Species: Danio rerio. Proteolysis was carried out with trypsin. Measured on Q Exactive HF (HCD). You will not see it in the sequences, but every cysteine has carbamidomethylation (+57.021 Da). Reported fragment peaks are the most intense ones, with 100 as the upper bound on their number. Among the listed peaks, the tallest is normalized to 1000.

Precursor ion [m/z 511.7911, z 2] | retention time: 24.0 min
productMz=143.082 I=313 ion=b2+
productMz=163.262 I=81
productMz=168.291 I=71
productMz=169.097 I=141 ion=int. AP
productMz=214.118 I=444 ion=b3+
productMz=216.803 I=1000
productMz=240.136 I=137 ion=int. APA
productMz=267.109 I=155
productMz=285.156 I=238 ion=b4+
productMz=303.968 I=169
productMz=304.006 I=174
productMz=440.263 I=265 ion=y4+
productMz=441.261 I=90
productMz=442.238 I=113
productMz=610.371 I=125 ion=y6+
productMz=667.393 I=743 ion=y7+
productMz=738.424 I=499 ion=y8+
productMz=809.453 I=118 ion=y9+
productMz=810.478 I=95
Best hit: AAAAAGVAPAPR
Confidence in the match: 0.99
Mods: none | Monoisotopic mass: 1021.5669 Da | Precursor error: +0.8 ppm | Explained intensity: 61% | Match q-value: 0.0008 | Source protein: Guanine nucleotide-binding protein G(I)/G(S)/G(T) subunit beta-3b isoform X1 (gnb3b, A0AC58HXX6) | Location: 31-42 | Order not shown by the fragments: V7-A8, P9-R12